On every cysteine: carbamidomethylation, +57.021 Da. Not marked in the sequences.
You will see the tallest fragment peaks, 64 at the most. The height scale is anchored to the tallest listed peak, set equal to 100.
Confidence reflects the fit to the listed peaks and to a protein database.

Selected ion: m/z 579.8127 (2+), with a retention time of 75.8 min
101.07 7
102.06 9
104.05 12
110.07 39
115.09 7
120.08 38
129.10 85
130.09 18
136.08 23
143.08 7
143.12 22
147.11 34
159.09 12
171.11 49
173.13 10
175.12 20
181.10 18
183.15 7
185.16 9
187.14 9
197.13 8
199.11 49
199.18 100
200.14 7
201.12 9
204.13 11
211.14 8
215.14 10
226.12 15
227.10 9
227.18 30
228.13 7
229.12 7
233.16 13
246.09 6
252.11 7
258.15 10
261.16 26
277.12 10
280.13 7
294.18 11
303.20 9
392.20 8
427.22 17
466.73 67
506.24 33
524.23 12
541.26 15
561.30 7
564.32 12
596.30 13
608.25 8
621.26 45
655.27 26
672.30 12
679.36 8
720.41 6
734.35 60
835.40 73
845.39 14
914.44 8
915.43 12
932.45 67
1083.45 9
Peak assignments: y1 (147.11) | y2 (261.16) | y3 (392.20) | y4 (506.24) | y5 (621.26) | y6 (734.35) | y7 (835.40) | y8 (932.45) | y8^2 (466.73) | b2 (227.18) | y1-H2O (129.10) | y1-NH3 (130.09) | y8-H2O (914.44) | y8-NH3 (915.43) | a2 (199.18) | int(PT-CO) (171.11) | int(PT-H2O) (181.10) | int(LP-CO) (183.15) | int(TI-CO) (187.14) | int(TI-H2O) (197.13) | int(PT) (199.11) | int(ID-CO) (201.12) | int(LP) (211.14) | int(TI) (215.14) | int(ID) (229.12) | int(NM) (246.09) | int(PTID) (427.22) | int(PTIDN) (541.26) | M immonium (104.05)
Interpretation: ILPTIDNMNK
Conf.: 99%
Modified residues: none; Calculated monoisotopic mass: 1157.6114 Da; Precursor mass error: -0.5 ppm; Bonds covered: 8 of 9; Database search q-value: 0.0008; Precursor neutral mass: 1157.611 Da; Residues the ladder does not order: none

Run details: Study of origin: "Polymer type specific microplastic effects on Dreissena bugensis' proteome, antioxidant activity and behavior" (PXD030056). The origin of the sample is Dreissena rostriformis bugensis. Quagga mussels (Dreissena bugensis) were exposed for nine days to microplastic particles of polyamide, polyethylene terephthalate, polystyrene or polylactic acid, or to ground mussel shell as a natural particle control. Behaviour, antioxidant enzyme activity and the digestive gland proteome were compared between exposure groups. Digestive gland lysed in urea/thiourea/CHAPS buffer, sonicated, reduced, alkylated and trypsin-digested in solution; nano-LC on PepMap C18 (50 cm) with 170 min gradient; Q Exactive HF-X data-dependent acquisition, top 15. Digestion of the proteins employed trypsin. Acquisition was done on Q Exactive HF-X.